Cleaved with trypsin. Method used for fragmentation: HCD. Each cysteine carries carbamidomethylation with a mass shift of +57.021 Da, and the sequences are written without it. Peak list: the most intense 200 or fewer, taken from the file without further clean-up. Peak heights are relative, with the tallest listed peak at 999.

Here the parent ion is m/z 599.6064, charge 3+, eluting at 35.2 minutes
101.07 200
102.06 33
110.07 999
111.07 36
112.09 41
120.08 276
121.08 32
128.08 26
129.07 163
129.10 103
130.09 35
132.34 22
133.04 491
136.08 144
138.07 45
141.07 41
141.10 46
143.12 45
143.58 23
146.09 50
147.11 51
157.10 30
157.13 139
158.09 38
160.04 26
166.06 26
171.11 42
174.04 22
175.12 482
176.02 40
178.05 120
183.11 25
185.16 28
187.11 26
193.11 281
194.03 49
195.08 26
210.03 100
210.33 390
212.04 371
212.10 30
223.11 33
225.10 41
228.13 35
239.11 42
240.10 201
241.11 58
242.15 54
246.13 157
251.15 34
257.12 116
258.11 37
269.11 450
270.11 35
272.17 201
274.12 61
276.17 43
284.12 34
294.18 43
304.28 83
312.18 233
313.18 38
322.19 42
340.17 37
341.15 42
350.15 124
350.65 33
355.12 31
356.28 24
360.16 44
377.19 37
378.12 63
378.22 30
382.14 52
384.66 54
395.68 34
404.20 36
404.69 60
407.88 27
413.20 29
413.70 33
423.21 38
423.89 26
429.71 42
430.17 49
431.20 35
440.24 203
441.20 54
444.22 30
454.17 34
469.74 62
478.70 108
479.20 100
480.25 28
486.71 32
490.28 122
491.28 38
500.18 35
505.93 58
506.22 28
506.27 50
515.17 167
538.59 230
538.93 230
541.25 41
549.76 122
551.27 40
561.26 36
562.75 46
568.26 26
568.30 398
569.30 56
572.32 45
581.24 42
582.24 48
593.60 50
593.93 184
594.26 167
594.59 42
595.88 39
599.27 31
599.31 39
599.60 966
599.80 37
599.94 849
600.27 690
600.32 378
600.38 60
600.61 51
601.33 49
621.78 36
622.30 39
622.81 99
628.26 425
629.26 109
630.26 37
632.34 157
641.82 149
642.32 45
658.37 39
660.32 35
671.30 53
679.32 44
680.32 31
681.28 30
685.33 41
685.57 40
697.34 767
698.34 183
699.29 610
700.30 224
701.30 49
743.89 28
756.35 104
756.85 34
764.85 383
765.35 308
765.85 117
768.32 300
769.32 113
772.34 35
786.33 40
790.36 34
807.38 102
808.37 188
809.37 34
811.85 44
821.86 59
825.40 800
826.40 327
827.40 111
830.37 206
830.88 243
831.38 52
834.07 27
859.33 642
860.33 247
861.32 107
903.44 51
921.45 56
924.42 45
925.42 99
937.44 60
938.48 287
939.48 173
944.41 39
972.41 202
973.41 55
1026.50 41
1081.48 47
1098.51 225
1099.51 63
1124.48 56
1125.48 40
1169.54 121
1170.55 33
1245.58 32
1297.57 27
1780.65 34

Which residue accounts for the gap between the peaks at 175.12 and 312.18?
The peaks are 137.06 apart, matching histidine (H) with residue mass 137.06.

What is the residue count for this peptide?
The peptide is 14 residues long.

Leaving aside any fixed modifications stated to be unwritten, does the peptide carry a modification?
Modifications to report: none.

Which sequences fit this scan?
HMMDLACLQEQQHR (0.99)

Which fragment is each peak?
101.07 imm. Q, 102.06 imm. E, 110.07 imm. H, 111.07 imm. H isotope, 112.09 imm. R-17, 133.04 imm. C(cam), 158.09 y1-17, 175.12 y1, 240.10 internal QE-18, 241.11 a2, 242.15 internal LQ, 246.13 internal CL-28, 257.12 internal QQ, 258.11 internal QE, 269.11 b2, 270.11 b2 isotope, 274.12 internal CL, 312.18 y2, 313.18 y2 isotope, 340.17 y5-18(2+), 341.15 b6-18(2+), 350.15 b6(2+), 350.65 b6(2+) isotope, 360.16 internal MDL, 378.12 internal MMD, 382.14 b3-18, 404.20 y6-18(2+), 404.69 y6-17(2+), 413.20 y6(2+), 423.21 y3-17, 430.17 b7(2+), 431.20 internal MDLA, 440.24 y3, 469.74 y7(2+), 486.71 b8(2+), 515.17 b4, 541.25 y8-17(2+), 549.76 y8(2+), 551.27 y4-17, 568.30 y4, 569.30 y4 isotope, 593.60 parent-18(3+), 593.93 parent-17(3+), 594.26 parent-17(3+) isotope, 599.60 parent(3+), 599.94 parent(3+) isotope, 600.27 a5, 628.26 b5, 629.26 b5 isotope, 630.26 b5 2nd isotope, 641.82 y10(2+), 642.32 y10(2+) isotope, 671.30 a6, 679.32 y5-18, 680.32 y5-17, 681.28 b6-18, 697.34 y5, 698.34 y5 isotope, 699.29 b6, 700.30 b6 isotope, 701.30 b6 2nd isotope, 756.35 y12-17(2+), 756.85 y12-17(2+) isotope, 764.85 y12(2+), 765.35 y12(2+) isotope, 765.85 y12(2+) 2nd isotope, 807.38 y6-18, 808.37 y6-17, 809.37 y6-17 isotope, 811.85 b13(2+), 821.86 y13-17(2+), 825.40 y6, 826.40 y6 isotope, 827.40 y6 2nd isotope, 830.37 y13(2+), 830.88 y13(2+) isotope, 831.38 y13(2+) 2nd isotope, 859.33 b7, 860.33 b7 isotope, 921.45 y7-17, 938.48 y7, 939.48 y7 isotope, 944.41 a8, 972.41 b8, 973.41 b8 isotope, 1081.48 y8-17, 1098.51 y8, 1099.51 y8 isotope, 1169.54 y9, 1170.55 y9 isotope

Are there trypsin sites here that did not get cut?
Zero missed sites.